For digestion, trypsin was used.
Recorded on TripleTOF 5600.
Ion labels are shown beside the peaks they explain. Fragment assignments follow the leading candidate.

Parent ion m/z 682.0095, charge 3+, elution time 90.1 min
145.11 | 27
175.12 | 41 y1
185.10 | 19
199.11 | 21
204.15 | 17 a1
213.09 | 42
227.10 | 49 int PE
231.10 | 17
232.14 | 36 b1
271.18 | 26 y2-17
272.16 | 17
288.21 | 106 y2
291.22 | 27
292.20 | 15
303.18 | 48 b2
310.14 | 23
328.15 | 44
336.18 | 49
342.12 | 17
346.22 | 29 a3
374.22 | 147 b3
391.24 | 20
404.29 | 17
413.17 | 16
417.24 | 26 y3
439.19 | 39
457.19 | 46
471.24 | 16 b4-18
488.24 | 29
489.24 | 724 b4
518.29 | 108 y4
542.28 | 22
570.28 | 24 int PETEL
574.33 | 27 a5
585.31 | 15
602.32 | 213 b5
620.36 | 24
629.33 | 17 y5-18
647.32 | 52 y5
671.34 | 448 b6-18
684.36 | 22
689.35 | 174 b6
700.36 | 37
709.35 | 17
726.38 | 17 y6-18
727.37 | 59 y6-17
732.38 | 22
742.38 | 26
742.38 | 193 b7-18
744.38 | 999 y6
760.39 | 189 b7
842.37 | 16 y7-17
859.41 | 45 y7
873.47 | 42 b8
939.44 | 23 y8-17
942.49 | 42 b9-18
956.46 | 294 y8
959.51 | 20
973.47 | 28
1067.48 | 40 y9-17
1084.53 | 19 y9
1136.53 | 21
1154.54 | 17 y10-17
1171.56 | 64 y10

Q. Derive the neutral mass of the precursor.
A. 2043.007 Da, which is the difference m/z − 1.00728 multiplied by 3.

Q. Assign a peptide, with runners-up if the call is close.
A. [+144.1021]-SAADISALSQPDPETELR (prob. 99%)

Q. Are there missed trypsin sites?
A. None present.

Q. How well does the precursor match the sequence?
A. Calc. m/z 682.0153, error -8.6 ppm.

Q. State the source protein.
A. Uroporphyrinogen decarboxylase (hemE, A0A2W1K6A6), residues 106 to 123.